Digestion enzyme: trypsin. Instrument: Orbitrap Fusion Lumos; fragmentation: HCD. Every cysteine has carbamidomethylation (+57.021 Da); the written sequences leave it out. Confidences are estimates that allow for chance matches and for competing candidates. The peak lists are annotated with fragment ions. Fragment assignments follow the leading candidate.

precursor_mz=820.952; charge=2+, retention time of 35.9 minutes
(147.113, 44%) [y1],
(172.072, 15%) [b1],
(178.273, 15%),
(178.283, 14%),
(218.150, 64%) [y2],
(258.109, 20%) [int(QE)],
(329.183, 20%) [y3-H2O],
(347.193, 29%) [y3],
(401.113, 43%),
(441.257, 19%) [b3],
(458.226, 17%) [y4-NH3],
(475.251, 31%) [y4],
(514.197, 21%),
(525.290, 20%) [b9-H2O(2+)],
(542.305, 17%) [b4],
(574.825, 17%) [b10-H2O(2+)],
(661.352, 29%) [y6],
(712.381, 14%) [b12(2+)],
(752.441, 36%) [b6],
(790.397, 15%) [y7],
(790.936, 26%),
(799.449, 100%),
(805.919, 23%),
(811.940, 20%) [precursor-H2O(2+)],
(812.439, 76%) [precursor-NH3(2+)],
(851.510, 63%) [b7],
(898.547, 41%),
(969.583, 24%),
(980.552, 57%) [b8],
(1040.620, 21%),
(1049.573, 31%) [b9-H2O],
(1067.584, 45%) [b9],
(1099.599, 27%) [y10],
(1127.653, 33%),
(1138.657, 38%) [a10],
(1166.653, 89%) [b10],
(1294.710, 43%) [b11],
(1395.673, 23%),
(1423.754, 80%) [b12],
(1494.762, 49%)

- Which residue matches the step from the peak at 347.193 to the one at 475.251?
  The difference is 128.058, which corresponds to glutamine (Q), residue mass 128.059.

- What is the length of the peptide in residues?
  The peptide is 14 residues long.

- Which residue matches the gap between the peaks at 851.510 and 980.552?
  The peaks are 129.042 apart, matching glutamate (E) with residue mass 129.043.

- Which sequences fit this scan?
  (+43.01)-QIRTPLVESVQEAK (90%)

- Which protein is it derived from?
  DNA annealing helicase and endonuclease ZRANB3 (ZRANB3, Q5FWF4, Homo sapiens), residues 599 to 612.